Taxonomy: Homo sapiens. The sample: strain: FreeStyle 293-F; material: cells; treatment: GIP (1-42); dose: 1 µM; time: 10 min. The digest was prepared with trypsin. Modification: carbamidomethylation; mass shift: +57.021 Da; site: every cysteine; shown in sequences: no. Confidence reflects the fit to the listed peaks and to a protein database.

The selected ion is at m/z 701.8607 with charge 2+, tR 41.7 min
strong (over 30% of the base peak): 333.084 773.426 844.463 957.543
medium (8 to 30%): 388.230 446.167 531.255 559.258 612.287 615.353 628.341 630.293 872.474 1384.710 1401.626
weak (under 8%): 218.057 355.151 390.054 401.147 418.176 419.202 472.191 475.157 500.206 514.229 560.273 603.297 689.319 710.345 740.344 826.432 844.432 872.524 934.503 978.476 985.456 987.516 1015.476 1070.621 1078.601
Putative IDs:
1. CGDLLAASQVVNR: 99%
Modifications: only the fixed ones | Matched intensity: 69% | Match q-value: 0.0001 | From protein: Nuclear pore complex protein Nup93 (NUP93, Q8N1F7) | Protein positions: 328-340 | Protein's organism: Homo sapiens | Observed mass: 1401.707 Da | Order not fixed by the main ion series: C1-G2, A7-S8, Q9-V10, V11-R13
Interpreted peaks: y3 = 388.230 | y5 = 615.353 | y7 = 773.426 | y8 = 844.463 | y9 = 957.543 | y10 = 1070.621 | b2 = 218.057 | b3 = 333.084 | b4 = 446.167 | b5 = 559.258 | b6 = 630.293 | b10 = 1015.476 | y8-H2O = 826.432 | b6-H2O = 612.287 | a4 = 418.176 | a5 = 531.255